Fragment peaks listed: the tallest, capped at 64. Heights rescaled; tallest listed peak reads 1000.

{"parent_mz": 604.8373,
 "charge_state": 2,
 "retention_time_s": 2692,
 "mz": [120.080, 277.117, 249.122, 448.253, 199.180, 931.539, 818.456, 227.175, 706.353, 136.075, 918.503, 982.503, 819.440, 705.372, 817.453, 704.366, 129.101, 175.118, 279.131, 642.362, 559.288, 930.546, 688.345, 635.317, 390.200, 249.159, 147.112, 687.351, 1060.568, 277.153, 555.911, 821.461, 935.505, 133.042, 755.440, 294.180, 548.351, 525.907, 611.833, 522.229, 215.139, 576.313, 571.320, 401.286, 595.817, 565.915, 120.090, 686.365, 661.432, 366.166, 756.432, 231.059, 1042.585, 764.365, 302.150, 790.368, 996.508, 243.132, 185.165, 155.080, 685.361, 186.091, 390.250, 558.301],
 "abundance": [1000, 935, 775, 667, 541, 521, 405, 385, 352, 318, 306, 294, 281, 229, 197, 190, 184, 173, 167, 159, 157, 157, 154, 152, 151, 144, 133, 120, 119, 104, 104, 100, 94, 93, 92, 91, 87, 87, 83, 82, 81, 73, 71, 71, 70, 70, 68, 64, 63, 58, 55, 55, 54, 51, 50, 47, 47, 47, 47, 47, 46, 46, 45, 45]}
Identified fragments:
| m/z | ion |
|---|---|
| 175.12 | y1+ +R |
| 522.23 | y4+ +EM[+15.9949]A |
| 635.32 | y5+ +I |
| 706.35 | y6+ +A |
| 819.44 | y7+ +L |
| 982.50 | y8+ +Y |
| 227.18 | b2+ +II |
| 571.32 | y5-CH4SO+ |
| 688.35 | y6-H2O+ |
| 755.44 | y7-CH4SO+ |
| 918.50 | y8-CH4SO+ |
| 199.18 | a2+ |
| 136.08 | imm Y |
Assignment: IIYLAIEM[+15.9949]AR
Probability correct: 99%
Modified residues: oxidation on M8
Elemental formula: C55H93N13O15S
Calculated monoisotopic mass: 1207.6635 Da
Precursor error: -2.8 ppm
Bond coverage: 6 of 9
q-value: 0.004

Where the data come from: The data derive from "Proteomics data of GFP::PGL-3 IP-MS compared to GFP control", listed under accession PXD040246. This one is from Caenorhabditis elegans. Sample conditions: material: embryos; treatment: heat stress (26 °C); extract: GFP-Trap immunoprecipitation. Digest: trypsin. Acquisition: HCD on Orbitrap Exploris 480.